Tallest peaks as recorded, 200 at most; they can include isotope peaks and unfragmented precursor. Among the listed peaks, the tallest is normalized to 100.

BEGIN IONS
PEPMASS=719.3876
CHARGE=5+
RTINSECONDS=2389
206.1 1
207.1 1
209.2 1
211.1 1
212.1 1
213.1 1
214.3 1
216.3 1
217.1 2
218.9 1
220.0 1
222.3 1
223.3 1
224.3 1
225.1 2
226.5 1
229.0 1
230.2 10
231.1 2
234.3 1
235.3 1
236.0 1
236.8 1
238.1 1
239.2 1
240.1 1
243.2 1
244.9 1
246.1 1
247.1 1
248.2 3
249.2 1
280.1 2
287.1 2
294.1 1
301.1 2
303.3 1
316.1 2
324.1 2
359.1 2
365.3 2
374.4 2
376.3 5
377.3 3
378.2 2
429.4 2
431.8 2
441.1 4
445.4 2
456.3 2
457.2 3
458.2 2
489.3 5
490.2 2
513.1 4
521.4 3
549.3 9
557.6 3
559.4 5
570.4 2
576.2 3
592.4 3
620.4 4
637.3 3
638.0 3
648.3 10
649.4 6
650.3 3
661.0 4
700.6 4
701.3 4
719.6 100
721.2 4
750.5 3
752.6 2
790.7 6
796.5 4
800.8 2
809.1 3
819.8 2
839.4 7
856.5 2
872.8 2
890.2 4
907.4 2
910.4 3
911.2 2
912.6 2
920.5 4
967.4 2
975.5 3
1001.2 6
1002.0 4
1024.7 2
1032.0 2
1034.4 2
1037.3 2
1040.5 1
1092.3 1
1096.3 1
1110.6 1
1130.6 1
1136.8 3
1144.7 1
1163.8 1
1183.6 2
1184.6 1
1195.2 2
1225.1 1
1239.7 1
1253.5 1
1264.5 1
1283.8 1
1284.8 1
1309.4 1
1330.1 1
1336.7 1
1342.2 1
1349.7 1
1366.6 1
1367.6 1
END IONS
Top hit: (tmt)-K(tmt)PVELGTHLQDYHIHGFDHNFC(cam)LK(tmt)
Assignment confidence: confident
Mods: a TMT 6/10/11-plex tag on the N-terminus, a TMT 6/10/11-plex tag on K1, carbamidomethylation on C22 and a TMT 6/10/11-plex tag on K24
Share of listed intensity explained: 16%
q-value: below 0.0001
Species: Mus musculus
Neutral mass: 3591.902 Da
Order not fixed by the main ion series: P2-E4, L5-T7, L9-D11, I14-H15, G16-H19, F21-C22
Assignments: 294.1 [b(1)^2], 376.3 [y(1)], 489.3 [y(2)], 490.2 [y(2) iso1], 559.4 [a(1)], 592.4 [b(7)^2], 661.0 [b(8)^2], 796.5 [y(4)], 809.1 [y(11)^2], 839.4 [b(11)^2], 910.4 [y(5)], 911.2 [y(5) iso1], 912.6 [b(4)], 920.5 [b(12)^2], 1183.6 [b(7)], 1184.6 [b(7) iso1], 1342.2 [b(19)^2], 1349.7 [y(9)-NH3], 1366.6 [y(9)], 1367.6 [y(9) iso1]

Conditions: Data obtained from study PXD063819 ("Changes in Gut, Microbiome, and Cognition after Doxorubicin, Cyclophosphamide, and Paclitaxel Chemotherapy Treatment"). Organism(s): Mus musculus. The peptides result from digestion with trypsin. Acquisition instrument: Orbitrap Eclipse. Fragments were measured at unit resolution, so match them within 0.5 m/z.